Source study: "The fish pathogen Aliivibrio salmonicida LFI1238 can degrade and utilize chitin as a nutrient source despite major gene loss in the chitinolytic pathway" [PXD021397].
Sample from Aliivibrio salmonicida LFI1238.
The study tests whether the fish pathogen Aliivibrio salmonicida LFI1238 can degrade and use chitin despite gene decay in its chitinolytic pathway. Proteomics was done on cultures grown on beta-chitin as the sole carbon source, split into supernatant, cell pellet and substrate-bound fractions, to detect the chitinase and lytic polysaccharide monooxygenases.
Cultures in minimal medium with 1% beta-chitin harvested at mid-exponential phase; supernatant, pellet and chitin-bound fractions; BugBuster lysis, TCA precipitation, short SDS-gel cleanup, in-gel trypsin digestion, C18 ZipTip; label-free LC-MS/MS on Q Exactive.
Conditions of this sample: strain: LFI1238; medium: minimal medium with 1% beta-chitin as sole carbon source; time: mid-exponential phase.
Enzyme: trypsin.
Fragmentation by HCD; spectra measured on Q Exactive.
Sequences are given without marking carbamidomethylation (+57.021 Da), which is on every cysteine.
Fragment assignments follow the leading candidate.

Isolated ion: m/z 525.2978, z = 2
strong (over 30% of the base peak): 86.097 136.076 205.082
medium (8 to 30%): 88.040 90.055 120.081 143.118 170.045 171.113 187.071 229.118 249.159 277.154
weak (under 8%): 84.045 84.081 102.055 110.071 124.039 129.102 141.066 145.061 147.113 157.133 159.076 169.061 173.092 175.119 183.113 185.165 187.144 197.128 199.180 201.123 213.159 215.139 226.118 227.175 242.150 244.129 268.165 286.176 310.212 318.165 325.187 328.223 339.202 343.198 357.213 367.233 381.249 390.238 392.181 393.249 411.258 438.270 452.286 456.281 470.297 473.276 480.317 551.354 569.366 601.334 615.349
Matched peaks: 90.055: y1; 205.082: y2; 318.165: y3; 171.113: b2; 242.150: b3; 343.198: b4; 456.281: b5; 569.366: b6; 187.071: y2-H2O; 325.187: b4-H2O; 438.270: b5-H2O; 551.354: b6-H2O; 143.118: a2; 173.092: internal-AT; 187.144: internal-TL-CO; 197.128: internal-TL-H2O; 199.180: internal-LL-CO; 201.123: internal-LD-CO; 215.139: internal-TL; 226.118: internal-AAT-H2O; 227.175: internal-LL; 229.118: internal-LD; 244.129: internal-AAT; 249.159: internal-LY-CO; 268.165: internal-ATL-H2O; 277.154: internal-LY; 286.176: internal-ATL; 310.212: internal-TLL-H2O; 328.223: internal-TLL; 357.213: internal-AATL; 390.238: internal-LLY; 392.181: internal-YLD; 86.097: Imm-L/I; 88.040: Imm-D; 136.076: Imm-Y
Top candidate: VAATLLYLDA - 99%
Modified residues: none
Molecular formula: C49H80N10O15
Precursor mass error: +0.6 ppm
Share of listed intensity explained: 79%
From protein: Nitrate/nitrite response regulator protein NarP (narP, B6EJS3)
Location: 194-203
Residues the ladder does not order: V1-A2